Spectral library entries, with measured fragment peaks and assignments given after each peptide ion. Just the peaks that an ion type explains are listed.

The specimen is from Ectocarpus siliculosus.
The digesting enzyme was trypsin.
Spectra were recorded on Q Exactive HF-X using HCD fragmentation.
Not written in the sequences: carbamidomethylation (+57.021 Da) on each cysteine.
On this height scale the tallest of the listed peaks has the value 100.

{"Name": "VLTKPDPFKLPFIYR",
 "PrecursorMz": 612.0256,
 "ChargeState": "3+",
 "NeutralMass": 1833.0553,
 "ions": {"136.076": [57, "immonium Y"],"175.120": [13, "y1"],"185.165": [38, "a2"],"213.160": [17, "b2"],"217.134": [14, "int. PF-CO"],"230.151": [22, "int. TK"],"245.128": [13, "int. PF"],"348.198": [19, "y5(2+)"],"373.224": [10, "int. PFK"],"486.308": [10, "int. PFKL"],"585.304": [30, "int. PDPFK"],"590.848": [17, "y9(2+)"],"598.337": [12, "y4"],"654.384": [16, "b6"],"695.389": [100, "y5"],"808.473": [23, "y6"],"811.463": [11, "y13(2+)"],"936.570": [10, "y7"]}}
Estimated confidence: firm, 99%

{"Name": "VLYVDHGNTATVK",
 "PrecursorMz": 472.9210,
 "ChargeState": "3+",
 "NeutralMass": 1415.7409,
 "ions": {"110.072": [24, "immonium H"],"129.102": [100, "y1-H2O"],"130.087": [33, "y1-NH3"],"136.076": [61, "immonium Y"],"147.113": [66, "y1"],"185.165": [84, "a2"],"201.123": [12, "y4-NH3(2+)"],"213.160": [27, "b2"],"246.181": [17, "y2"],"249.160": [15, "int. LY-CO"],"277.155": [13, "int. LY"],"414.222": [23, "y8(2+)"],"521.272": [14, "y10(2+)"],"602.801": [48, "y11(2+)"],"659.345": [14, "y12(2+)"],"690.377": [19, "y7"],"827.436": [9, "y8"],"942.456": [15, "y9"]}}
Estimated confidence: firm, 99%

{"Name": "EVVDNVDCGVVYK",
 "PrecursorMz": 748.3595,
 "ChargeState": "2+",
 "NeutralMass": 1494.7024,
 "ions": {"129.102": [17, "y1-H2O"],"130.086": [9, "y1-NH3"],"136.076": [11, "immonium Y"],"147.113": [21, "y1"],"187.108": [5, "int. VD-CO"],"201.123": [100, "a2"],"211.108": [17, "b2-H2O"],"215.102": [16, "int. VD"],"229.118": [66, "b2"],"230.077": [9, "int. DN"],"310.176": [44, "y2"],"329.145": [20, "int. VDN"],"409.244": [23, "y3"],"425.203": [5, "b4-H2O"],"432.154": [9, "int. VDCG"],"540.231": [6, "b5-NH3"],"565.335": [10, "y5"],"638.315": [6, "b6-H2O"],"725.366": [19, "y6"],"840.391": [35, "y7"],"939.460": [11, "y8"],"1053.501": [12, "y9"],"1168.530": [24, "y10"],"1267.598": [15, "y11"]}}
Estimated confidence: firm, 99%

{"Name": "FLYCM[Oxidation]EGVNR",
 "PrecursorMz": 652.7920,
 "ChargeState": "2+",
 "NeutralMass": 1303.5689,
 "ions": {"120.081": [67, "immonium F"],"133.043": [3, "immonium C(cam)"],"136.076": [44, "immonium Y"],"175.119": [11, "y1"],"233.165": [100, "a2"],"249.160": [9, "int. LY-CO"],"261.160": [53, "b2"],"272.136": [2, "y2-NH3"],"277.155": [4, "int. LY"],"289.162": [12, "y2"],"296.107": [5, "int. YC-CO"],"324.102": [13, "int. YC"],"388.230": [4, "y3"],"409.185": [4, "y7-CH4SO(2+)"],"424.221": [5, "b3"],"432.179": [3, "y7-H2O(2+)"],"441.184": [23, "y7(2+)"],"445.252": [24, "y4"],"490.716": [8, "y8-CH4SO(2+)"],"522.716": [22, "y8(2+)"],"574.294": [20, "y5"],"579.258": [3, "y9(2+)"],"584.251": [3, "b4"],"657.329": [15, "y6-CH4SO"],"721.328": [30, "y6"],"817.361": [28, "y7-CH4SO"],"881.360": [39, "y7"],"980.423": [48, "y8-CH4SO"],"1044.423": [51, "y8"]}}
Estimated confidence: firm, 99%